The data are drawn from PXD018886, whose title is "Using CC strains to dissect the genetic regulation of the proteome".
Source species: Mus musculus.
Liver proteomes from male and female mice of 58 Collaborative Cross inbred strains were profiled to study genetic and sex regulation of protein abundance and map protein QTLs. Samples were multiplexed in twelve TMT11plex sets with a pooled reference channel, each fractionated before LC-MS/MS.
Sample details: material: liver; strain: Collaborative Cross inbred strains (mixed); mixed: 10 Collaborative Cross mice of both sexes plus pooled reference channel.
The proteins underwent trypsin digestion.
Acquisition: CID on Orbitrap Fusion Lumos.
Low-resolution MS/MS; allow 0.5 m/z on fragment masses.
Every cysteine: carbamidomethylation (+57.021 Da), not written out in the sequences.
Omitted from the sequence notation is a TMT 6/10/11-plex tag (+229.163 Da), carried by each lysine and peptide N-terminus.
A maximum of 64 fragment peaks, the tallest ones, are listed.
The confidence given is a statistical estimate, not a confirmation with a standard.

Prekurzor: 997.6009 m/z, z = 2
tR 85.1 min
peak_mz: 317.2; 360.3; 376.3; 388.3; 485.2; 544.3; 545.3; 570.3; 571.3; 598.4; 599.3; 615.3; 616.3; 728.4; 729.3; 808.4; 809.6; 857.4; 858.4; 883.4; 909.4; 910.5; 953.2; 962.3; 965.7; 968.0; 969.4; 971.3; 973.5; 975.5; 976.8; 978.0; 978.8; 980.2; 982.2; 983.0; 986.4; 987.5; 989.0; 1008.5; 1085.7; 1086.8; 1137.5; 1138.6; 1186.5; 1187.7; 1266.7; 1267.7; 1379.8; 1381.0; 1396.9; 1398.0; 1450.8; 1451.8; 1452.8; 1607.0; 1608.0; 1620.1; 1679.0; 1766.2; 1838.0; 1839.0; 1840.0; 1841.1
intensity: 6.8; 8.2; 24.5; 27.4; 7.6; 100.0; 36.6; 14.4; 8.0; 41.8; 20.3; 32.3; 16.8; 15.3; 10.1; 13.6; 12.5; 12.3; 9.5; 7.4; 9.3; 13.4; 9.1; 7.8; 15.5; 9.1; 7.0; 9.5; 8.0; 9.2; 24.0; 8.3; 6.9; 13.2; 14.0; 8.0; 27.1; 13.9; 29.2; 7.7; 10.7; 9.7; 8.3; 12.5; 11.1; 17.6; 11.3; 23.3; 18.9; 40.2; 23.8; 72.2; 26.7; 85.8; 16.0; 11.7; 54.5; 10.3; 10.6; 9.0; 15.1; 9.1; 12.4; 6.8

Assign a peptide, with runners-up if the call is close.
{"SAPLPLTVEELAPAK": 0.99}

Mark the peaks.
317.2 (b1); 360.3 (a2); 376.3 (y1); 388.3 (b2); 485.2 (b3); 544.3 (y3); 545.3 (y3 isotope); 570.3 (a4); 598.4 (b4); 599.3 (b4 isotope); 615.3 (y4); 616.3 (y4 isotope); 728.4 (y5); 808.4 (b6); 857.4 (y6); 969.4 (y7-NH3); 1008.5 (b8); 1085.7 (y8); 1137.5 (b9); 1266.7 (b10); 1379.8 (b11); 1396.9 (y11); 1450.8 (b12); 1607.0 (y13)

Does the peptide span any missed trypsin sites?
Zero.

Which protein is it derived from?
MKIAA0670 protein (Acin1, Q80TU6), residues 466 to 480.

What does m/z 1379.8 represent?
For m/z 1379.8, the assignment is b11: the first 11 residues (SAPLPLTVEEL), charge 1+.